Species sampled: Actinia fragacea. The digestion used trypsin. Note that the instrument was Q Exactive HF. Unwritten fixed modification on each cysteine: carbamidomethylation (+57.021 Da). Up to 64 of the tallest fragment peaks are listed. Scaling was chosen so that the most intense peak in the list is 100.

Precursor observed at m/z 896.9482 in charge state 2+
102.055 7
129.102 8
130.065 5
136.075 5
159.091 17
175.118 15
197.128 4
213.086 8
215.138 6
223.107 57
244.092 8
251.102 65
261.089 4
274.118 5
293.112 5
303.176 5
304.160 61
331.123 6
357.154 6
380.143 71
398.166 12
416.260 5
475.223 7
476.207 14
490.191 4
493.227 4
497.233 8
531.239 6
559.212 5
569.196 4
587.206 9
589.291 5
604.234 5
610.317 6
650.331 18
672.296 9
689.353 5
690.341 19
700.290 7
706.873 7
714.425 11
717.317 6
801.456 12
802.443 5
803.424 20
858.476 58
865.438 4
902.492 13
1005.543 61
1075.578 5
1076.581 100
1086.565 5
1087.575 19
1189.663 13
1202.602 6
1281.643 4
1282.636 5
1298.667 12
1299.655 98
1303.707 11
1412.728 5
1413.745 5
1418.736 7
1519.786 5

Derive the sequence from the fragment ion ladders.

The uncharged mass of the precursor at m/z 896.9482 (2+) is 1791.882 Da.

y series, C-terminal end first, starting from the mass of water plus a proton (19.018):
y1 175.118: +156.100 = R
y2 303.176: +128.058 = Q
y3 416.260: +113.084 = L/I
y? 714.425: +298.165 = an open gap
y? 801.456: +87.031 = S
y? 858.476: +57.020 = G
y? 1005.543: +147.067 = F
y? 1076.581: +71.038 = A
y? 1189.663: +113.082 = L/I
y? 1303.707: +114.044 = N
y? 1418.736: +115.029 = D
y? 1519.786: +101.050 = T
Going from the last y ion to the whole peptide (MH+): 273.10 = a gap that fits C(+57.02) + L/I, or S + W (order open)

Series: b; read from: N-terminus; start: a proton (1.007):
b2 274.118: +273.111 = a gap that fits C(+57.02) + L/I, or S + W (order open)
b4 490.191: +216.073 = a gap that fits D + T, or E + S (order open)
b5 604.234: +114.043 = N
b6 717.317: +113.083 = L/I

What the steps support is <gap 273.111>TDNLAFGS<gap 298.165>LQR; they leave the rest open. Any L could be I.

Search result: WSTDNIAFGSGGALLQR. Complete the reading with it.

273.111 = WS (calculated 273.111)
298.165 = GGAL (calculated 298.164)
Calculated mass 1791.890 Da; observed 1791.882 Da.

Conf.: very high, 99%
Assignments:
y1: 175.118
y2: 303.176
y3: 416.260
y7: 714.425
y8: 801.456
y9: 858.476
y10: 1005.543
y11: 1076.581
y12: 1189.663
y13: 1303.707
y14: 1418.736
y15: 1519.786
b2: 274.118
b4: 490.191
b5: 604.234
b6: 717.317
b3-H2O: 357.154
b5-NH3: 587.206
b6-NH3: 700.290
TDN internal: 331.123
imm W: 159.091